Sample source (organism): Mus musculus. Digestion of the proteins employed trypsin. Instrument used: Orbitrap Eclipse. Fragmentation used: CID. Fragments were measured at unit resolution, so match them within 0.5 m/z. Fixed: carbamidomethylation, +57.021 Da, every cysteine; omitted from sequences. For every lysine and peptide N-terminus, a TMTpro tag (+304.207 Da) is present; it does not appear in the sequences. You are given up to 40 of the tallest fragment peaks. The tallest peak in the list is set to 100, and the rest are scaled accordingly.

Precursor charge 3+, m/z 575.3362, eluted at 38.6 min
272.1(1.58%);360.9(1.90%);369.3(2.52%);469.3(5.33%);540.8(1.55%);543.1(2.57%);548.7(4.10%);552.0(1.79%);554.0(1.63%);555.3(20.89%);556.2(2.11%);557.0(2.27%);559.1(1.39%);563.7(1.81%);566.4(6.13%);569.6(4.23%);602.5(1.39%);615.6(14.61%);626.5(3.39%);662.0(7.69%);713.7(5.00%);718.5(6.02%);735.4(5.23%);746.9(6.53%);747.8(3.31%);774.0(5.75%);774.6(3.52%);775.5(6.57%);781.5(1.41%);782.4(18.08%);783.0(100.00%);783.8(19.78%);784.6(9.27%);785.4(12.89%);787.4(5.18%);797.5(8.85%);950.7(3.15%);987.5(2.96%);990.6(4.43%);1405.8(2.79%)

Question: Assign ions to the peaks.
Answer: 615.6 is y6, 787.4 is y8 +GD, 987.5 is y10 +AE, 369.3 is b1++ +K, 469.3 is b3++ +AE, 555.3 is b5++ +GD, 626.5 is b7++ +AA, 662.0 is b8++ +A, 718.5 is b9++ +L, 775.5 is b10++ +N, 569.6 is prec-H2O+++

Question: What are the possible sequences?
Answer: KAEGDAAALNR
Assignment confidence: confident, 99%

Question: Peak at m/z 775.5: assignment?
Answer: Ion b10++ is the peak at m/z 775.5: the first 10 residues (KAEGDAAALN), charge 2+.